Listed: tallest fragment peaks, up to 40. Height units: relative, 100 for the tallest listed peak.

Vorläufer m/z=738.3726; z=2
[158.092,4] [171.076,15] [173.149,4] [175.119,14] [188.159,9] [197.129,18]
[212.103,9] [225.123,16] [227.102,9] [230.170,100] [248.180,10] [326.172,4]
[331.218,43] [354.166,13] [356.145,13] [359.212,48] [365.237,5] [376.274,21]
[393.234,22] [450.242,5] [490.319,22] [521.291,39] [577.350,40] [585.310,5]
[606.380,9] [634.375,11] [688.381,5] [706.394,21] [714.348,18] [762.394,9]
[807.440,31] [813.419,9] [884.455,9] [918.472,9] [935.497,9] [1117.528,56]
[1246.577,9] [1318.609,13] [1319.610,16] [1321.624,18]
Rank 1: [TMT6plex]-EPEEVATC[Carbamidomethyl]VGR
Est. probability: 0.99
Runners-up: none
PTMs: a TMT 6/10/11-plex tag on the N-terminus and carbamidomethylation on C8; Calculated mass: 1474.7289 Da; Precursor mass error: +1.2 ppm; Matched intensity: 44%; Backbone bonds with an ion: 6 of 10; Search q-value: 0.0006; Source protein: Cell surface glycoprotein MUC18 (MCAM, P43121); Position in protein: 154-164; Protein's organism: Homo sapiens; Order not shown by the fragments: P2-E3, T7-G10
Peak identities:
[158.092,4] [y1-NH3] [171.076,15] [none] [173.149,4] [none] [175.119,14] [y1] [188.159,9] [none] [197.129,18] [none]
[212.103,9] [none] [225.123,16] [none] [227.102,9] [none] [230.170,100] [whole tag] [248.180,10] [none] [326.172,4] [none]
[331.218,43] [a1] [354.166,13] [none] [356.145,13] [int PEE] [359.212,48] [b1] [365.237,5] [none] [376.274,21] [none]
[393.234,22] [none] [450.242,5] [none] [490.319,22] [none] [521.291,39] [none] [577.350,40] [none] [585.310,5] [b3]
[606.380,9] [none] [634.375,11] [none] [688.381,5] [none] [706.394,21] [none] [714.348,18] [b4] [762.394,9] [y7]
[807.440,31] [none] [813.419,9] [b5] [884.455,9] [b6] [918.472,9] [none] [935.497,9] [none] [1117.528,56] [y10]
[1246.577,9] [none] [1318.609,13] [none] [1319.610,16] [none] [1321.624,18] [none]

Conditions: Sample from Homo sapiens. Sample details: material: lung tissue; clinical group: never-smoker lung adenocarcinoma without EGFR or ALK alteration; extract: tryptic peptides, high-pH reversed-phase fraction, global proteome; fraction: 3. Digestion of the proteins employed trypsin. MS instrument: Q Exactive | fragmentation: HCD.